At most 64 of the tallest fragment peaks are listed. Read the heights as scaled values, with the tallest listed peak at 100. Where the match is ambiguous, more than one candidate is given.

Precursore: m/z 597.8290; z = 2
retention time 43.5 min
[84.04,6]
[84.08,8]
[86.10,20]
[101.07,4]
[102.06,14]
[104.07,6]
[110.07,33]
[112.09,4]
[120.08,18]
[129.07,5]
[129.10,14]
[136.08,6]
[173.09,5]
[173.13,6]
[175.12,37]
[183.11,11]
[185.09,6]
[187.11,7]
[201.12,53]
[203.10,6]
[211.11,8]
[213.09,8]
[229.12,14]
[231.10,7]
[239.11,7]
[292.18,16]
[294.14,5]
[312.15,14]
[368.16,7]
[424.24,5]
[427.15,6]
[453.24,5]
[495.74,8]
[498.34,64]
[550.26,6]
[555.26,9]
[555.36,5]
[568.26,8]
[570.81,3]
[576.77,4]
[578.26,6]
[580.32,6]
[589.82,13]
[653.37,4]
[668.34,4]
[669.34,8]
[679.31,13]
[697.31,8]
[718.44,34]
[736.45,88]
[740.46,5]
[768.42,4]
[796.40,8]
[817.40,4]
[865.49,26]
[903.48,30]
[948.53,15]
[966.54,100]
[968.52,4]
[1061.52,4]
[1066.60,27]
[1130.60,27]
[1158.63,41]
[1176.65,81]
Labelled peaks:
* 84.04 = imm. E-H2O
* 86.10 = imm. L/I
* 102.06 = a1+
* 110.07 = imm. H
* 112.09 = imm. R-NH3
* 175.12 = y1+
* 201.12 = a2+
* 203.10 = internal TE-CO
* 211.11 = b2-H2O+
* 213.09 = internal TE-H2O
* 229.12 = b2+
* 231.10 = internal TE
* 239.11 = internal HT
* 312.15 = b3-H2O+
* 368.16 = internal TEH
* 424.24 = y7-H2O++
* 498.34 = y4+
* 578.26 = b5-H2O+
* 679.31 = b6-H2O+
* 697.31 = b6+
* 718.44 = y6-H2O+
* 736.45 = y6+
* 865.49 = y7+
* 948.53 = y8-H2O+
* 966.54 = y8+
First choice: EVTEHTPLLR - almost certain, 99%
Elemental formula: C52H87N15O17 | Explained intensity: 57% | Protein match: E3 ubiquitin-protein ligase RNF13 (RNF13, O43567) | Location: 304-313 | Taxon: Homo sapiens | Measured neutral mass: 1193.643 Da | Residues whose order the peaks leave open: E1-V2, H5-T6, P7-L9

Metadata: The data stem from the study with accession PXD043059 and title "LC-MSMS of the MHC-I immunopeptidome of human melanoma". The sample originates from Homo sapiens. Conditions of this sample: extract: MHC class I immunoprecipitated peptides. There was no protease digestion in this experiment. MS instrument: orbitrap.